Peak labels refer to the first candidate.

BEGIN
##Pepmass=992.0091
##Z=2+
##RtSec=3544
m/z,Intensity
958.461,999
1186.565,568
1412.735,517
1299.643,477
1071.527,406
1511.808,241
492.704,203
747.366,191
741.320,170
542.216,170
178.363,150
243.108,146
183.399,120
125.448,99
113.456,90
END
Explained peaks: 747.366 is y(8) | 958.461 is y(10) | 1071.527 is y(11) | 1186.565 is y(12) | 1299.643 is y(13) | 1412.735 is y(14) | 1511.808 is y(15) | 243.108 is b(3) | 542.216 is int(PNSGGE)
Top hit: GQGASAVLLDLPNSGGEAQAK
Reliability: 90%
PTMs: none; Chemical formula: C83H139N25O31; Calculated monoisotopic mass: 1982.0069 Da; Precursor mass error: -1.6 ppm; Intensity explained: 82%; Cleavages seen: 8 of 20; Source protein: 3-hydroxyacyl-CoA dehydrogenase type-2 (HSD17B10, Q99714); Protein's organism: Homo sapiens; Cleavage: one end was not made by the enzyme

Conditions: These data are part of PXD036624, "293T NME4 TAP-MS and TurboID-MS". The origin of the sample is Homo sapiens. Sample conditions: strain: HEK293T; material: cells; treatment: bait: NME4. For digestion, trypsin was used. How were the spectra acquired? On Q Exactive HF, using HCD.